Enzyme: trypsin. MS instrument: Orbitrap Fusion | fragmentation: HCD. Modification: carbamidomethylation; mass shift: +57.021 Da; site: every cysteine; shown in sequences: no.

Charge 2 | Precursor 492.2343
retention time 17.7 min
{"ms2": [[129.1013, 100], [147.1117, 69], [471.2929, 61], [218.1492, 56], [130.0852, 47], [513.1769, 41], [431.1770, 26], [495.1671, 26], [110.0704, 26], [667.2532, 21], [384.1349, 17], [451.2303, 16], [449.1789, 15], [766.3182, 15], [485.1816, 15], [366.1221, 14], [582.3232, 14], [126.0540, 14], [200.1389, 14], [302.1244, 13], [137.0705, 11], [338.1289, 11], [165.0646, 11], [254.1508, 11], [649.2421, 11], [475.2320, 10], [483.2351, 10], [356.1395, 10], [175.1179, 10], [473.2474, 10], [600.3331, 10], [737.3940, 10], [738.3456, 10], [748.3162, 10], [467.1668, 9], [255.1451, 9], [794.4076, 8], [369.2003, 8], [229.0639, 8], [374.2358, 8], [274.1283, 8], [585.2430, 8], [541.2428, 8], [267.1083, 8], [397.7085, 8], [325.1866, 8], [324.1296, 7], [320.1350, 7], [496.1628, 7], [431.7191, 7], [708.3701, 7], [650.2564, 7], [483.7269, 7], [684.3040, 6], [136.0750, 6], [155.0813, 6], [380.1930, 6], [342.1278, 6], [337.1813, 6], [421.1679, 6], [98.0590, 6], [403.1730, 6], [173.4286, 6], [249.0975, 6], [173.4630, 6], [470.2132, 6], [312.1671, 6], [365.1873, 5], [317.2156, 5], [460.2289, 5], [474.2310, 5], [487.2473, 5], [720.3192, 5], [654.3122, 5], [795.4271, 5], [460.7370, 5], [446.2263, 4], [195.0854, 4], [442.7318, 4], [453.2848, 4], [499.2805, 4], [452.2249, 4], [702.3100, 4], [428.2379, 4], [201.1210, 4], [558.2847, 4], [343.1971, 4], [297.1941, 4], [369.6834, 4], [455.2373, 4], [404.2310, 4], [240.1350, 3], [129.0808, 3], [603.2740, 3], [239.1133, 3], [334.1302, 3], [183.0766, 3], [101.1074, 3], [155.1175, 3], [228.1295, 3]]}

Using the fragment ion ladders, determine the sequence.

The precursor's neutral mass is 982.454 Da, given m/z 492.2343 and charge 2+.

From the C-terminus, the y series, with water plus one proton (19.018) as its origin:
y1 147.1117: +128.0939 = K
y2 218.1492: +71.0375 = A
y3 317.2156: +99.0664 = V
y4 374.2358: +57.0202 = G
y5 471.2929: +97.0571 = P
y6 600.3331: +129.0402 = E
y7 737.3940: +137.0609 = H
y8 794.4076: +57.0136 = G
Difference between MH+ and the last y ion: 189.05 = M(+15.99) with the terminal +42.01

b series | from N-terminus | start H+ (1.007):
b(n) 384.1349: +383.1276 = a gap of unknown composition
b(n) 513.1769: +129.0420 = E
b(n) 667.2532: +154.0763 = maybe G + P; order not shown
b(n) 766.3182: +99.0650 = V
The whole peptide (MH+ - H2O) lies 199.13 above the last b ion, matching maybe A + K; order not shown

The matched peptide reads [Acetyl]-M[Oxidation]GHEPGVAK and has a calculated mass of 982.454 Da.

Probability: 90%
Ion assignments: 101.11 immonium K; 110.07 immonium H; 129.10 y1-H2O; 130.09 y1-NH3; 147.11 y1; 155.08 internal PG; 183.08 b2-CH4SO; 195.09 internal GH; 200.14 y2-H2O; 201.12 y2-NH3; 218.15 y2; 229.06 b2-H2O; 239.11 internal HE-CO; 249.10 internal HE-H2O; 254.15 internal PGV; 267.11 internal HE; 317.22 y3; 320.14 b3-CH4SO; 324.13 internal GHE; 325.19 internal PGVA; 334.13 b6²⁺; 356.14 a3; 366.12 b3-H2O; 369.20 y7²⁺; 374.24 y4; 384.13 b3; 397.71 y8²⁺; 449.18 b4-CH4SO; 471.29 y5; 483.24 parent-H2O²⁺; 483.73 parent-NH3²⁺; 485.18 a4; 495.17 b4-H2O; 513.18 b4; 582.32 y6-H2O; 600.33 y6; 649.24 b6-H2O; 667.25 b6; 737.39 y7; 748.32 b7-H2O; 766.32 b7; 794.41 y8